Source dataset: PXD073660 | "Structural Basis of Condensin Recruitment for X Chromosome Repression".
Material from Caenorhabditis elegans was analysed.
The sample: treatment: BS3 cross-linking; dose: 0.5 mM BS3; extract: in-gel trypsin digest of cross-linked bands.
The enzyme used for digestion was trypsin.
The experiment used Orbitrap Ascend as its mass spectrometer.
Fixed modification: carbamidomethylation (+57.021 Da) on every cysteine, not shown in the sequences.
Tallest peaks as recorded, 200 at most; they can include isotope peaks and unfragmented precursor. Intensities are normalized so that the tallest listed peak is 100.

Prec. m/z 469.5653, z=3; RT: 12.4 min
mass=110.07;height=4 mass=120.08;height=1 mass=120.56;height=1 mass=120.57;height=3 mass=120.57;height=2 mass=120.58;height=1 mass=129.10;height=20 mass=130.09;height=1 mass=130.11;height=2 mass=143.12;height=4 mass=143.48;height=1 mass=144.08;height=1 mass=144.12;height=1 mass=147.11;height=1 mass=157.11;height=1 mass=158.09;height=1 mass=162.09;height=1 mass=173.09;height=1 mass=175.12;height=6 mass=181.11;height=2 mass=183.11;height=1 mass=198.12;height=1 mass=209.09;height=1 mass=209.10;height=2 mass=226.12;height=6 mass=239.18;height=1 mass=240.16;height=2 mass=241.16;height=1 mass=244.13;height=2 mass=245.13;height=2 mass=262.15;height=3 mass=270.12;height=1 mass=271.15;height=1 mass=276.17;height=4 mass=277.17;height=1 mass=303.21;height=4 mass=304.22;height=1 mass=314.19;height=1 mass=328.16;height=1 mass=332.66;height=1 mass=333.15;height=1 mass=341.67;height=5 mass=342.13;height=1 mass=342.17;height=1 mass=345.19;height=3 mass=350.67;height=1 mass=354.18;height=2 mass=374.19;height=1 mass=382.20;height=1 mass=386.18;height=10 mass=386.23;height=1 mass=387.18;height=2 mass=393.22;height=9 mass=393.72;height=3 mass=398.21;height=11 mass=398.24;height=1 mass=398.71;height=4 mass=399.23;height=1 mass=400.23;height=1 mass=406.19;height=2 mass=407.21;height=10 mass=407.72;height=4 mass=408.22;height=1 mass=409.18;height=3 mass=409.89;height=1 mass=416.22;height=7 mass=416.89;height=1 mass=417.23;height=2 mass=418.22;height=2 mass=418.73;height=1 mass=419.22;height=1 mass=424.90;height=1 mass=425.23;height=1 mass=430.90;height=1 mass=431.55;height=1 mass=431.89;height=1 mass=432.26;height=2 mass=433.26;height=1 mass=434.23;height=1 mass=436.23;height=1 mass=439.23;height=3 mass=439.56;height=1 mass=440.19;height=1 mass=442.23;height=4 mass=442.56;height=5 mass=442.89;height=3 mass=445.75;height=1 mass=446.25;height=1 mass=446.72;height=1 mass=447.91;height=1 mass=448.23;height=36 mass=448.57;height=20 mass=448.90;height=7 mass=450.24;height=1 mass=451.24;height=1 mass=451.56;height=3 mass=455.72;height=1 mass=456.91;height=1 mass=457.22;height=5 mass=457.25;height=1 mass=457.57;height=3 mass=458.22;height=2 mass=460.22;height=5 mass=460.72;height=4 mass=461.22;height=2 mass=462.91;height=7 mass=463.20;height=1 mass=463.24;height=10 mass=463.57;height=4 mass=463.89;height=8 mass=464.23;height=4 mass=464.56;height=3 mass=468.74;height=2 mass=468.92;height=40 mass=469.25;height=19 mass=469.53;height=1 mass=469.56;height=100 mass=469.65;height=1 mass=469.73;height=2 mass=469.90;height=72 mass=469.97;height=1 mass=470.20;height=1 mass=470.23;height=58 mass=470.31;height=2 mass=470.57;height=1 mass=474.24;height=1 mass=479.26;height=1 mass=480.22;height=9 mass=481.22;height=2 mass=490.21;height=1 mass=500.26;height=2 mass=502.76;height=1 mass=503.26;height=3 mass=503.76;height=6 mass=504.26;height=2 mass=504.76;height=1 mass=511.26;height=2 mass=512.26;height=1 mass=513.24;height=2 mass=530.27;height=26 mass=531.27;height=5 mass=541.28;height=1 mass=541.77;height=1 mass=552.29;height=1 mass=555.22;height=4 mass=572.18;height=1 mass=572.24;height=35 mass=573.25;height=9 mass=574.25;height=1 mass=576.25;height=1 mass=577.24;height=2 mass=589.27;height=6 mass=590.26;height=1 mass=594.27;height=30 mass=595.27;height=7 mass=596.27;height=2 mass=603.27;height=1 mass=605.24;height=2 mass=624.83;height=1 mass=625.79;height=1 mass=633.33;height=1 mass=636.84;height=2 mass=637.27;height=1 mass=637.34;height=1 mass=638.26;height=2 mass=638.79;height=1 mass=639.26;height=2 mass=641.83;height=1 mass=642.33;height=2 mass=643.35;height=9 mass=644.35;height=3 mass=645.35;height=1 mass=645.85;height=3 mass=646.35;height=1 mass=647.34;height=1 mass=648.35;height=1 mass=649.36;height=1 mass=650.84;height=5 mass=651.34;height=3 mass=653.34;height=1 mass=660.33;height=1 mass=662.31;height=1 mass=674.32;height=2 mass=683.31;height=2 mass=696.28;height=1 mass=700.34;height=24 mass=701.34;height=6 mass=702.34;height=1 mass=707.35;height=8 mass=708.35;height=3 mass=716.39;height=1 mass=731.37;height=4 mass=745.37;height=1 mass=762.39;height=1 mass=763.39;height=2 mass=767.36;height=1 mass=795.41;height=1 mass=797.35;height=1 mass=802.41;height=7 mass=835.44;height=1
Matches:
#1 RNDADKINAM(ox)SR | near certain
Modified residues: oxidation on M10; Molecular formula: C54H95N21O21S; Protein's organism: Caenorhabditis elegans
Assigned peaks: 469.56 p^3+, 469.90 p^3+ isotope, 470.23 p^3+ 2nd isotope, 448.23 p-CH4SO^3+, 572.24 b5, 594.27 y5, 530.27 y5-CH4SO, 700.34 b6, 448.57 p-CH4SO^3+ isotope, 398.21 b7-H2O^2+, 407.21 b7^2+, 386.18 b3, 480.22 y4, 643.35 y6-CH4SO, 573.25 b5 isotope, 463.89 p-NH3^3+, 707.35 y6, 416.22 y4-CH4SO, 595.27 y5 isotope, 448.90 p-CH4SO^3+ 2nd isotope, 701.34 b6 isotope, 175.12 y1, 457.22 b4, 531.27 y5-CH4SO isotope, 341.67 b6-H2O^2+, 407.72 b7^2+ isotope, 464.23 p-NH3^3+ isotope, 463.57 p-H2O^3+, 398.71 b7-H2O^2+ isotope, 555.22 b5-NH3, 262.15 y2, 409.18 y3, 464.56 p-NH3^3+ 2nd isotope, 708.35 y6 isotope, 644.35 y6-CH4SO isotope, 345.19 y3-CH4SO, 481.22 y4 isotope, 683.31 b6-NH3, 418.22 y7^2+, 458.22 b4 isotope, 244.13 int(DK), 511.26 y9^2+, 596.27 y5 2nd isotope, 354.18 y6^2+, 417.23 y4-CH4SO isotope, 577.24 y5-NH3, 387.18 b3 isotope, 245.13 y2-NH3, 158.09 y1-NH3, 702.34 b6 2nd isotope, 271.15 b2, 455.72 b8-NH3^2+, 386.23 y7-CH4SO^2+, 157.11 y1-H2O, 574.25 b5 2nd isotope, 625.79 y11^2+, 463.20 y4-NH3, 342.17 b6-H2O^2+ isotope, 350.67 b6^2+, 440.19 b4-NH3, 479.26 y9-CH4SO^2+, 795.41 b7-H2O, 645.35 y6-CH4SO 2nd isotope, 470.57 p^3+ 3rd isotope, 576.25 y5-H2O, 408.22 b7^2+ 2nd isotope, 418.73 y7^2+ isotope